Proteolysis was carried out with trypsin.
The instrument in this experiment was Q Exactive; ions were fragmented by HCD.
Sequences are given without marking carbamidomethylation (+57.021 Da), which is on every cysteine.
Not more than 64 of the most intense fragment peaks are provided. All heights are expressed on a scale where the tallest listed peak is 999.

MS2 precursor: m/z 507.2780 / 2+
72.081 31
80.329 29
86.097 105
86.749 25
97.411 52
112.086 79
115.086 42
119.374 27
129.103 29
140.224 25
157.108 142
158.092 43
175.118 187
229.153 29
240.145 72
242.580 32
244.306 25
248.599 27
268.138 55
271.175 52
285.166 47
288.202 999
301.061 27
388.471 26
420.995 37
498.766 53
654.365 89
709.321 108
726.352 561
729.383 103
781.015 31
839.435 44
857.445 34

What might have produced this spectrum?
1. RQPAASDLR | very strong, 98%

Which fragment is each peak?
y2 (288.202) | b7 (726.352) | y1 (175.118) | y1-H2O (157.108) | b7-NH3 (709.321) | Imm-L/I (86.097) | y7 (729.383) | Imm-R-NH3 (112.086) | b2-NH3 (268.138) | parent-NH3++ (498.766) | y2-NH3 (271.175) | b2 (285.166) | b8 (839.435) | y1-NH3 (158.092) | y8 (857.445)

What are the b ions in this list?
b2, b7 and b8.

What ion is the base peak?
m/z 288.202: y2, the last 2 residues (LR), charge 1+.

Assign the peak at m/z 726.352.
mz=726.352; ion=b7; description=the first 7 residues (RQPAASD), charge 1+

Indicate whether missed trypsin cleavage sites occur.
1 (after R1).